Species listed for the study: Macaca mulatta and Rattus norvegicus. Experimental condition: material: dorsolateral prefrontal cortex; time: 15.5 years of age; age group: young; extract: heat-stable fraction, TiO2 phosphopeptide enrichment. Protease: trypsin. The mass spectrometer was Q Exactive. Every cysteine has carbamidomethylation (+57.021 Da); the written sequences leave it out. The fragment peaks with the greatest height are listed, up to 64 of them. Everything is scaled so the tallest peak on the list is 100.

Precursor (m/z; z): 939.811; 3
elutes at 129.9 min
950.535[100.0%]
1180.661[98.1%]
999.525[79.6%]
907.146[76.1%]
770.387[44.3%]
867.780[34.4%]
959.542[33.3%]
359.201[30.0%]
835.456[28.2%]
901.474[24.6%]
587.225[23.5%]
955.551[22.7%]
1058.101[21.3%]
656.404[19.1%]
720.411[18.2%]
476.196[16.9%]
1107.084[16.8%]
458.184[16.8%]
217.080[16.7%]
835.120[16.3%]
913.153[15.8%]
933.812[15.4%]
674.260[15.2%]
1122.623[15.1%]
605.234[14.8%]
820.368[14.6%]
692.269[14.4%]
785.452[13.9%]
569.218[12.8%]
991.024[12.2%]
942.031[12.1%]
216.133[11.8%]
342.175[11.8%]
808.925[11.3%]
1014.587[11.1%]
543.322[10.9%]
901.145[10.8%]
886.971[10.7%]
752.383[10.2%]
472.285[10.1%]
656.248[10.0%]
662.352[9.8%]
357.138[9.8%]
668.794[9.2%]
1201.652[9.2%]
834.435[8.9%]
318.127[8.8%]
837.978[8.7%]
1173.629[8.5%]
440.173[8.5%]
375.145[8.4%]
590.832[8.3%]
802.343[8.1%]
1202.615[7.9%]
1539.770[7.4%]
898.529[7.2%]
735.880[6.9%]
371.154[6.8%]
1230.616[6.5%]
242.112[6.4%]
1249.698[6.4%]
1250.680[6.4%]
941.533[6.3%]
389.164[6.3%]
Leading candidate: TDTGTESKPQGVIRS[+79.9663]PQGLELALPSR 99%
Modified residues: phosphorylation on S15 | Formula: C116H198N35O44P | Share of listed intensity explained: 74% | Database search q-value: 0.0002 | Neutral mass: 2816.411 Da | Order not fixed by the main ion series: T1-D2, P9-Q10, G11-V12, P16-Q17, P24-R26
Marked peaks: {"int SK": 216.133, "b2": 217.080, "b3": 318.127, "y3-NH3": 342.175, "b4-H2O": 357.138, "y3": 359.201, "b4": 375.145, "int TGTE": 389.164, "b5-H2O": 458.184, "y4": 472.285, "b5": 476.196, "y5": 543.322, "b6-H2O": 587.225, "y11++": 590.832, "b6": 605.234, "y6": 656.404, "b7-H2O": 674.260, "b7": 692.269, "b14++": 735.880, "y13++": 752.383, "b15-H3PO4++": 770.387, "y7": 785.452, "y14++": 808.925, "b8": 820.368, "y16-H3PO4++": 837.978, "y24+++": 867.780, "y16++": 886.971, "y8": 898.529, "precursor-H3PO4+++": 907.146, "y18-H3PO4++": 950.535, "y9": 955.551, "y18++": 999.525, "y19-H3PO4++": 1014.587, "y20-H3PO4++": 1058.101, "y20++": 1107.084, "y21-H3PO4++": 1122.623, "y11": 1180.661, "y23-H3PO4++": 1201.652, "b15-H3PO4": 1539.770}